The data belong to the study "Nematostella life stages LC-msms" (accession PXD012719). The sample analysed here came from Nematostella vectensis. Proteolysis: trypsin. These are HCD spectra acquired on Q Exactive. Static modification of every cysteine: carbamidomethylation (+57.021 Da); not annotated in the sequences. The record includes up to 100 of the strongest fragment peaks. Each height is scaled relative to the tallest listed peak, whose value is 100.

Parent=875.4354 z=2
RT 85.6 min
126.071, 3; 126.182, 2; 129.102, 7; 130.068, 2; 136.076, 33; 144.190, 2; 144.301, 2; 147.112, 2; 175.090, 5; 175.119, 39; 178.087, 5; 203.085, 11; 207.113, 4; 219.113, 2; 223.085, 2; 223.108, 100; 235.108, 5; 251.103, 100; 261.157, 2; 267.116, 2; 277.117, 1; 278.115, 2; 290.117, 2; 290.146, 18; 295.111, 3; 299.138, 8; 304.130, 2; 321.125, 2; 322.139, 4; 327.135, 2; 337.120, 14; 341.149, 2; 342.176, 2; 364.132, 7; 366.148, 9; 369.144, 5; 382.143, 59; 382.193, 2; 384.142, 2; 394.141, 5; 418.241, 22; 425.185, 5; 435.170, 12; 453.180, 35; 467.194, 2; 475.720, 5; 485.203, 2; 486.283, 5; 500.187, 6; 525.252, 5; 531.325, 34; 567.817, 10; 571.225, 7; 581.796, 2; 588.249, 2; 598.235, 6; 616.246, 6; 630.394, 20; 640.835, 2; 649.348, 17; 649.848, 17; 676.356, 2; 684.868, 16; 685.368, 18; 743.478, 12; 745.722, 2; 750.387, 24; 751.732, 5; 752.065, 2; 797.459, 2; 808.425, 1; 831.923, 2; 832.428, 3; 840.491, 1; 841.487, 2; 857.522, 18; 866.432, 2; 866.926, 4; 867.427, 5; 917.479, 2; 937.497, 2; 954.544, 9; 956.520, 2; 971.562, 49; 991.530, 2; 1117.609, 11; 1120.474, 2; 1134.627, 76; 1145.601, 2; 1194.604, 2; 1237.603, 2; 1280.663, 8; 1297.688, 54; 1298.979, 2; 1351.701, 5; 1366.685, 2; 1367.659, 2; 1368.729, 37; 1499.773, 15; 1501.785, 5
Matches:
- SYMAYYNNLVLKDR (prob. 99%)
Modifications: none
Chemical formula: C79H120N20O23S
Theoretical neutral mass: 1748.8556 Da
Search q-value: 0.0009
Taxon: Nematostella vectensis
Observed mass: 1748.856 Da
Specificity: one end was not made by the enzyme
Interpreted peaks:
imm Y 136.076
int. MA-CO 175.090
y1 175.119
int. MA 203.085
int. AY-CO 207.113
a2 223.108
int. AY 235.108
b2 251.103
int. YM-CO 267.116
int. YN 278.115
y2 290.146
int. YM 295.111
int. YY-CO 299.138
int. YY 327.135
int. NNL 342.176
b3-H2O 364.132
int. YMA 366.148
b3 382.143
y3 418.241
a4 425.185
b4-H2O 435.170
b4 453.180
y8^2+ 486.283
y4 531.325
y9^2+ 567.817
a5 588.249
b5-H2O 598.235
b5 616.246
y5 630.394
y10-NH3^2+ 640.835
y10^2+ 649.348
y10^2+ isotope 649.848
y11-NH3^2+ 676.356
y11^2+ 684.868
y11^2+ isotope 685.368
y6 743.478
y12^2+ 750.387
y13^2+ 831.923
y13^2+ isotope 832.428
y7-NH3 840.491
y7-NH3 isotope 841.487
y7 857.522
precursor-H2O^2+ 866.432
precursor-NH3^2+ 866.926
precursor-NH3^2+ isotope 867.427
y8-NH3 954.544
y8 971.562
y9-NH3 1117.609
b9 1120.474
y9 1134.627
y10-NH3 1280.663
y10 1297.688
y11-NH3 1351.701
y11 1368.729
y12 1499.773